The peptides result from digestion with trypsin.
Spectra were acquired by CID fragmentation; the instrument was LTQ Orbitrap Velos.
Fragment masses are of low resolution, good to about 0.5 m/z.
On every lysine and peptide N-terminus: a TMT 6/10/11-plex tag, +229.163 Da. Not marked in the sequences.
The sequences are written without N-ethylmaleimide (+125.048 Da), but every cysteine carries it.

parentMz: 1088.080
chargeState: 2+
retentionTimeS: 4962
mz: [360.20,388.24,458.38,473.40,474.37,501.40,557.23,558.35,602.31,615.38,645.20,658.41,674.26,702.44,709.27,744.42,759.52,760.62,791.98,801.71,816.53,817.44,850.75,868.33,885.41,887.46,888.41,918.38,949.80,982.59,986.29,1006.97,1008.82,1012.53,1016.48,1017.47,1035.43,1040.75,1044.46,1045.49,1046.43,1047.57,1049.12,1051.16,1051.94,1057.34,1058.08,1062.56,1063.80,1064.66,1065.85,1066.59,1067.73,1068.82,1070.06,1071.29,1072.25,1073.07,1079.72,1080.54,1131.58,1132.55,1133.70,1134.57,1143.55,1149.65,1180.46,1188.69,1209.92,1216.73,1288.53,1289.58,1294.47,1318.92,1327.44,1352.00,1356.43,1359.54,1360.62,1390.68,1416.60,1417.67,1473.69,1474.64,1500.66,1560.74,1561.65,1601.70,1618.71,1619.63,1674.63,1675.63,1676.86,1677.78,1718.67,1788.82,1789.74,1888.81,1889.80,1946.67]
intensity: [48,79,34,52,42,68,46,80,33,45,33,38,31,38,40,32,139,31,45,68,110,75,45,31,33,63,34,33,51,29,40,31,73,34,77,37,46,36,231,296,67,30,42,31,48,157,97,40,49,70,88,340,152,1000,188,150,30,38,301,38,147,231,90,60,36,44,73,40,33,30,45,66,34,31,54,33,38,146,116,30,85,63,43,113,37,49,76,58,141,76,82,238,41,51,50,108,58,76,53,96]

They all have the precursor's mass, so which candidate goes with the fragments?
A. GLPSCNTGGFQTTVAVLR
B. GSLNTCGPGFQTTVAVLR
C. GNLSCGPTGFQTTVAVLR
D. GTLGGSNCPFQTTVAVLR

GTLGGSNCPFQTTVAVLR, option D.

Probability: 99%
Marked peaks: y_4+ 458.38, y_6+ +TV 658.41, y_7+ +T 759.52, y_8+ +Q 887.46, y_10+ +PF 1131.58, y_11+ +C 1359.54, y_12+ +N 1473.69, y_13+ +S 1560.74, y_15+ +GG 1674.63, y_17+ +TL 1888.81, b_2+ +GT 388.24, b_3+ +L 501.40, b_4+ +G 558.35, b_5+ +G 615.38, b_6+ +S 702.44, b_7+ +N 816.53, b_8+ +C 1044.46, b_10+ +PF 1288.53, b_11+ +Q 1416.60, b_13+ +TT 1618.71, b_15+ +VA 1788.82, b_12-NH3+ 1500.66, b_13-NH3+ 1601.70, a_2+ 360.20, a_3+ 473.40, a_6+ 674.26, y_7+ isotope 760.62, y_8+ isotope 888.41, y_11+ isotope 1360.62, b_11+ isotope 1417.67, b_13+ isotope 1619.63, b_15+ isotope 1789.74, y_17+ isotope 1889.80